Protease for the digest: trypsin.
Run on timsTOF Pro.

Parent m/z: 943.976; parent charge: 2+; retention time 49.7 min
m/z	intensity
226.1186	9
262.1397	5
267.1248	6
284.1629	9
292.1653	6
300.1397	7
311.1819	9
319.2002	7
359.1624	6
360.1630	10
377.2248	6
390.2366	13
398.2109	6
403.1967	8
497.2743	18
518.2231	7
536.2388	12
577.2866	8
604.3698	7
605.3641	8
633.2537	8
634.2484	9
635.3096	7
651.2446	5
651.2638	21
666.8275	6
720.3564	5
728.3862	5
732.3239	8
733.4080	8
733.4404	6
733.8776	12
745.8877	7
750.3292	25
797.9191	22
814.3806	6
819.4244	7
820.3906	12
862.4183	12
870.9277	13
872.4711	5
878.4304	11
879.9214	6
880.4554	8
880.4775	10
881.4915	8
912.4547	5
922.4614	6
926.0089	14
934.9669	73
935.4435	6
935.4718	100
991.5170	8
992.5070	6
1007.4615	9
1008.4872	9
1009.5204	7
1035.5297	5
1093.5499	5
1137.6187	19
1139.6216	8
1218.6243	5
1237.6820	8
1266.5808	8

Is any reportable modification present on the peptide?
Negative.

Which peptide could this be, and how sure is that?
1. EYKDDVKEFETLAATK	near certain

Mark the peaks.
[(292.1653, "internal YK"), (319.2002, "y3"), (390.2366, "y4"), (403.1967, "b3-18"), (518.2231, "b4-18"), (536.2388, "b4"), (604.3698, "y6"), (633.2537, "b5-18"), (651.2638, "b5"), (732.3239, "b6-18"), (733.4080, "y7"), (733.8776, "y13^2"), (750.3292, "b6"), (797.9191, "y14^2"), (820.3906, "b14^2"), (862.4183, "b15-17^2"), (870.9277, "b15^2"), (878.4304, "b7"), (880.4775, "y8"), (934.9669, "precursor-18^2"), (935.4718, "precursor-17^2"), (991.5170, "y9-18"), (992.5070, "y9-17"), (1007.4615, "b8"), (1009.5204, "y9"), (1137.6187, "y10")]